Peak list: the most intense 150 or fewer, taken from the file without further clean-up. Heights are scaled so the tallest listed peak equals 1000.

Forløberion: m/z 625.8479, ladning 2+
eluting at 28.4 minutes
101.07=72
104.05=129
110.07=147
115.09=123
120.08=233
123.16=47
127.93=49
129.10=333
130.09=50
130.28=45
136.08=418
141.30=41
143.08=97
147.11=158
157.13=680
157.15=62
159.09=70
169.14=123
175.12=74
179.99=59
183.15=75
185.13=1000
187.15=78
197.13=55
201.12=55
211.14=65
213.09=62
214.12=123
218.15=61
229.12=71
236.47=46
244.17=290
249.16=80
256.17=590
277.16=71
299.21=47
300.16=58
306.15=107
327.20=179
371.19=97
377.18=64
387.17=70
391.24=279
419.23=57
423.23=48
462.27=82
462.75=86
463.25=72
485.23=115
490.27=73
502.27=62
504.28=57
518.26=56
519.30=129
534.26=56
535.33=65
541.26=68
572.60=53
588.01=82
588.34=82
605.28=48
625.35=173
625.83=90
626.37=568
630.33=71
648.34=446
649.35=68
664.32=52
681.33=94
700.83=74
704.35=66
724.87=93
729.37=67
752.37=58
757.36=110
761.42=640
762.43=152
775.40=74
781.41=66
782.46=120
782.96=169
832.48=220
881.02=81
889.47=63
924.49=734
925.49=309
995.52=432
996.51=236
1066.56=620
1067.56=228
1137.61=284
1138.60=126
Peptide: LAAAYLEQFPK (99%)
Modified residues: none
Monoisotopic mass: 1249.6707 Da
Backbone bonds with an ion: 10 of 10
Precursor neutral mass: 1249.681 Da
Assigned peaks:
m/z 101.07: immonium Q
m/z 115.09: internal AA-CO
m/z 120.08: immonium F
m/z 129.10: y1-H2O
m/z 130.09: y1-NH3
m/z 136.08: immonium Y
m/z 143.08: internal AA
m/z 147.11: y1
m/z 157.13: a2
m/z 185.13: b2
m/z 214.12: internal AAA
m/z 244.17: y2
m/z 249.16: internal YL-CO
m/z 256.17: b3
m/z 277.16: internal YL
m/z 299.21: a4
m/z 306.15: internal AAY
m/z 327.20: b4
m/z 371.19: internal LEQ
m/z 377.18: internal AAAY
m/z 391.24: y3
m/z 419.23: internal AAYL
m/z 462.27: a5
m/z 462.75: y7++
m/z 463.25: y7++ isotope
m/z 490.27: b5
m/z 502.27: y4-NH3
m/z 518.26: internal LEQF
m/z 519.30: y4
m/z 534.26: internal YLEQ
m/z 630.33: y5-H2O
m/z 648.34: y5
m/z 761.42: y6
m/z 762.43: y6 isotope
m/z 924.49: y7
m/z 925.49: y7 isotope
m/z 995.52: y8
m/z 1066.56: y9
m/z 1067.56: y9 isotope
m/z 1137.61: y10
m/z 1138.60: y10 isotope

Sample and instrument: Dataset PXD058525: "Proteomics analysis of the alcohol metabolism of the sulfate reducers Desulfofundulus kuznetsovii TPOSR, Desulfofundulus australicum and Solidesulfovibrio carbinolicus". Recorded for this sample: material: cells; genotype: wild type; treatment: electron donor: ethanol; dose: 20 mM; medium: sulfate basal medium with cobalt and vitamin B12; time: mid-exponential phase. Peptides were produced with trypsin as the protease. These are HCD spectra acquired on Orbitrap Exploris 480.